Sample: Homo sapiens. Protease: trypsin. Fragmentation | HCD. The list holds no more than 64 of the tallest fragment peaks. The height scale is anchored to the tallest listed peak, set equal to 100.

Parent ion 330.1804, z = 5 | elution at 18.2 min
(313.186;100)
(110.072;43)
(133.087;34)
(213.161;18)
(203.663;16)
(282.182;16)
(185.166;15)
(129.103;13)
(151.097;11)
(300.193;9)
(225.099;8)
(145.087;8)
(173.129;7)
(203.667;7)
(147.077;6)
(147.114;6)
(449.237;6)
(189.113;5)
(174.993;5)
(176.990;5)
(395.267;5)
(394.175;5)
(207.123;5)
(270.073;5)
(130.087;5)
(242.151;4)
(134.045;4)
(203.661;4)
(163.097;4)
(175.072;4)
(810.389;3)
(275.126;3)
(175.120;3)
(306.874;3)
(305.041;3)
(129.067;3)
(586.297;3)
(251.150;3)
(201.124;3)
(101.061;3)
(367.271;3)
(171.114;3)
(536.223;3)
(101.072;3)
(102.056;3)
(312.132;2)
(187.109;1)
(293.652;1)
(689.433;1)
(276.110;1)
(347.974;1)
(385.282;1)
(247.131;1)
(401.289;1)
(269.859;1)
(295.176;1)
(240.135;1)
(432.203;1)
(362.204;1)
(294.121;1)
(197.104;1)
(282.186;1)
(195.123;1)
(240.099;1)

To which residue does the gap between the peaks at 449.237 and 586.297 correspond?
The peaks are 137.060 apart, matching histidine (H) with residue mass 137.059.

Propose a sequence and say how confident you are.
IVSLLSSHSHHSSQK (confidence 99%)

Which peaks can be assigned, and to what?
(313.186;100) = n/a
(110.072;43) = imm. H
(133.087;34) = n/a
(213.161;18) = b2
(203.663;16) = n/a
(282.182;16) = b3-H2O
(185.166;15) = a2
(129.103;13) = y1-H2O
(151.097;11) = n/a
(300.193;9) = b3
(225.099;8) = n/a
(145.087;8) = n/a
(173.129;7) = n/a
(203.667;7) = n/a
(147.077;6) = n/a
(147.114;6) = y1
(449.237;6) = y4
(189.113;5) = n/a
(174.993;5) = n/a
(176.990;5) = n/a
(395.267;5) = b4-H2O
(394.175;5) = n/a
(207.123;5) = n/a
(270.073;5) = n/a
(130.087;5) = y1-NH3
(242.151;4) = n/a
(134.045;4) = n/a
(203.661;4) = n/a
(163.097;4) = n/a
(175.072;4) = n/a
(810.389;3) = y7
(275.126;3) = n/a
(175.120;3) = n/a
(306.874;3) = n/a
(305.041;3) = n/a
(129.067;3) = n/a
(586.297;3) = y5
(251.150;3) = n/a
(201.124;3) = n/a
(101.061;3) = n/a
(367.271;3) = n/a
(171.114;3) = n/a
(536.223;3) = n/a
(101.072;3) = imm. Q
(102.056;3) = n/a
(312.132;2) = internal SSH
(187.109;1) = n/a
(293.652;1) = y5^2
(689.433;1) = n/a
(276.110;1) = n/a
(347.974;1) = n/a
(385.282;1) = n/a
(247.131;1) = n/a
(401.289;1) = n/a
(269.859;1) = n/a
(295.176;1) = n/a
(240.135;1) = n/a
(432.203;1) = n/a
(362.204;1) = y3
(294.121;1) = internal SSH-H2O
(197.104;1) = n/a
(282.186;1) = n/a
(195.123;1) = n/a
(240.099;1) = n/a

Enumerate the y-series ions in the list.
y1, y3, y4, y5 and y7.

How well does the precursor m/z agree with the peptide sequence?
From the calculated m/z, 330.1780, an error of +7.3 ppm follows.

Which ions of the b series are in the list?
b2 and b3.